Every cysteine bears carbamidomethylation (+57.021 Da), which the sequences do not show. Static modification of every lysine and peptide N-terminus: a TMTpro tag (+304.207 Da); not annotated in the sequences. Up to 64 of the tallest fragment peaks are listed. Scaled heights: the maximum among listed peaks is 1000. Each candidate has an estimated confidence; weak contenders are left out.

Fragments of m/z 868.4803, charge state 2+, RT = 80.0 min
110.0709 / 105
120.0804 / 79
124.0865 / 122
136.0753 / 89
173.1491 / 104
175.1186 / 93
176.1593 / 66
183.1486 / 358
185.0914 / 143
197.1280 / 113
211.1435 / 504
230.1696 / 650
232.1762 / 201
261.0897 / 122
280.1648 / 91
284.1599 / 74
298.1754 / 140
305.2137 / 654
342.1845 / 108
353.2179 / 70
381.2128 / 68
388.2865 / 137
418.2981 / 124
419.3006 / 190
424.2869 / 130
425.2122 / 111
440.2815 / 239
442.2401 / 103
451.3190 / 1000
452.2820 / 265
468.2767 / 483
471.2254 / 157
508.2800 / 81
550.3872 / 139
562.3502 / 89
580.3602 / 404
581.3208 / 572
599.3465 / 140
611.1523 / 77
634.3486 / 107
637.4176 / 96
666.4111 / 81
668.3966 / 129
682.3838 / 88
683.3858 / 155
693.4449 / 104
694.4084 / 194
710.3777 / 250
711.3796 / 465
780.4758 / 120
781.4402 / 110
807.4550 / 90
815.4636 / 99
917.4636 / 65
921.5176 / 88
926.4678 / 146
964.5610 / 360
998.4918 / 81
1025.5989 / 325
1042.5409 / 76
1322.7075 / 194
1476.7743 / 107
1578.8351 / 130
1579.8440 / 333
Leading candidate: FELSGCTSVK
Confidence: almost certain
Modified residues: only the fixed ones
Molecular formula: C64[13C]14H128N14[15N]4O23S
Calculated mass: 1734.9472 Da
Error: -0.6 ppm
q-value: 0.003
What each peak is: [(451.3190, "y1"), (305.2137, "intact tag"), (581.3208, "b2"), (452.2820, "b1"), (694.4084, "b3"), (550.3872, "y2"), (424.2869, "a1"), (781.4402, "b4"), (637.4176, "y3"), (998.4918, "b6"), (666.4111, "a3"), (120.0804, "immonium F"), (1042.5409, "y7")]

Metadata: This sample is of Mus musculus origin. Sample details: material: chondrocytes; extract: total protein (unenriched); fraction: 11. Proteins were subjected to digestion with trypsin. The data come from Orbitrap Fusion Lumos.